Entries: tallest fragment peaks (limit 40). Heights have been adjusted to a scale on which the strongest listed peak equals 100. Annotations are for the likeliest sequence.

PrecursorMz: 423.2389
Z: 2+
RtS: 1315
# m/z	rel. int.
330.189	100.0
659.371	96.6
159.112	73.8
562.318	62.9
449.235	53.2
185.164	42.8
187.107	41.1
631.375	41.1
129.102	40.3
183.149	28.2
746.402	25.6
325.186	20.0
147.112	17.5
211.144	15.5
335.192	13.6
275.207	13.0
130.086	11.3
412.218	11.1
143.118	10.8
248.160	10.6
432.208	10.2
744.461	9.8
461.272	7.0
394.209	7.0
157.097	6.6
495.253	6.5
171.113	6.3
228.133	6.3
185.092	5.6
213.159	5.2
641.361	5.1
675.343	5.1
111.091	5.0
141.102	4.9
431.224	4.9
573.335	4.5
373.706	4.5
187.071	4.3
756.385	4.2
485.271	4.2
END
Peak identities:
  147.112 y1
  248.160 y2
  335.192 y3
  449.235 y4
  562.318 y5
  659.371 y6
  330.189 y6(2+)
  746.402 y7
  373.706 y7(2+)
  187.107 b2
  129.102 y1-H2O
  130.086 y1-NH3
  431.224 y4-H2O
  432.208 y4-NH3
  641.361 y6-H2O
  159.112 a2
  157.097 int(SP-CO)
  183.149 int(PL-CO)
  185.092 int(SP)
  211.144 int(PL)
  228.133 int(LN)
  325.186 int(PLN)
  412.218 int(SPLN)
Rank 1: VSPLNSTK
Confidence in the match: very high, 99%
Lower-ranked matches: n/a
Mods: none; Molecular formula: C36H64N10O13; Calculated mass: 844.4654 Da; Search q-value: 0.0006; From protein: DUF4835 family protein (Fjoh_3466, A5FE93); Position in protein: 281-288; Taxon: Flavobacterium johnsoniae; Order taken from the database: none

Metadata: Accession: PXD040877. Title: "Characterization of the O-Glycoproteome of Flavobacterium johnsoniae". This sample is of Flavobacterium johnsoniae UW101 origin. Experimental condition: strain: UW101; extract: SDS-PAGE gel bands, trypsin digest. Protease used: trypsin. MS used: Orbitrap Fusion Lumos.